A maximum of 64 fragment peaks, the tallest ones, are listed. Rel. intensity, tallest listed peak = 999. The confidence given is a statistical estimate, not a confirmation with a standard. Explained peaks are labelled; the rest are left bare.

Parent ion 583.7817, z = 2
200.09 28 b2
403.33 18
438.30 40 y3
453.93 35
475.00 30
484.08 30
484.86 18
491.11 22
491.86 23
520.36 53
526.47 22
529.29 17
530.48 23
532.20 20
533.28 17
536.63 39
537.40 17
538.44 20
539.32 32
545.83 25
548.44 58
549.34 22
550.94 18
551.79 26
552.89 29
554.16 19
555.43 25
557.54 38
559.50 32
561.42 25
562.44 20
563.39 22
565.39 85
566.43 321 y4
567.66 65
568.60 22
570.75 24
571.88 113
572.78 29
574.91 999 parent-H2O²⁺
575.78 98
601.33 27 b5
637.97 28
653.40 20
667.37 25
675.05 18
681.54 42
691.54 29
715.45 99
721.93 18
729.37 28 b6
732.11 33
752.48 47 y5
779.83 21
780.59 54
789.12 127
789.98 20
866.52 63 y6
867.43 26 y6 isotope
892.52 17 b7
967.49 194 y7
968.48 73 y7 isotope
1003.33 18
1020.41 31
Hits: {"AQTNWQYQK": "99%"}
Mods: none
Theoretical neutral mass: 1165.5516 Da
Precursor mass error: -2.4 ppm
Bonds covered: 6 of 8
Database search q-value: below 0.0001
Order not shown by the fragments: A1-Q2, Q8-K9

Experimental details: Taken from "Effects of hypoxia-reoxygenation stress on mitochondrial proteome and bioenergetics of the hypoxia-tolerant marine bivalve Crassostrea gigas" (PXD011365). Sample source (organism): Magallana gigas. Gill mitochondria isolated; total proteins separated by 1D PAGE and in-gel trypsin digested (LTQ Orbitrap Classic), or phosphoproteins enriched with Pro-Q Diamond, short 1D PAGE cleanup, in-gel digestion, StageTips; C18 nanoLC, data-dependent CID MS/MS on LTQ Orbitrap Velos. The sample: material: gill mitochondria; extract: phosphoprotein-enriched mitochondrial proteins. The digesting enzyme was trypsin. The fragment scans are low resolution (about ±0.5 m/z).